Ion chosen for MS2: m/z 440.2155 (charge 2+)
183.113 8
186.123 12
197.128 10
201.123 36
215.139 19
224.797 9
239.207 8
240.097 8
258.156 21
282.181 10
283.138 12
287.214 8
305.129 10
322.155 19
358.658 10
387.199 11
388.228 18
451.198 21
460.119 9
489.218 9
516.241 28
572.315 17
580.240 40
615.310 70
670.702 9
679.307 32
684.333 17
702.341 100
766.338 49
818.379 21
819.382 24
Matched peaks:
183.113: b2-H2O
201.123: b2
258.156: y2-CH4SO
282.181: b3-H2O
305.129: y2-NH3
322.155: y2
387.199: y3-CH4SO
451.198: y3
516.241: y4-CH4SO
580.240: y4
615.310: y5-CH4SO
679.307: y5
702.341: y6-CH4SO
766.338: y6
Ranking:
#1 LSVEEM(+15.99)R	99%
Modified residues: oxidation on M6 | Chemical formula: C35H62N10O14S | Theoretical neutral mass: 878.4168 Da | Matched intensity: 67% | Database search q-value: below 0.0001 | Precursor neutral mass: 878.416 Da

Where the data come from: The biological source of the sample is Chlorobaculum tepidum TLS. The sample: material: whole cell lysate; time: 20 hours post incubation. The proteins had been digested by trypsin. Method used for fragmentation: HCD.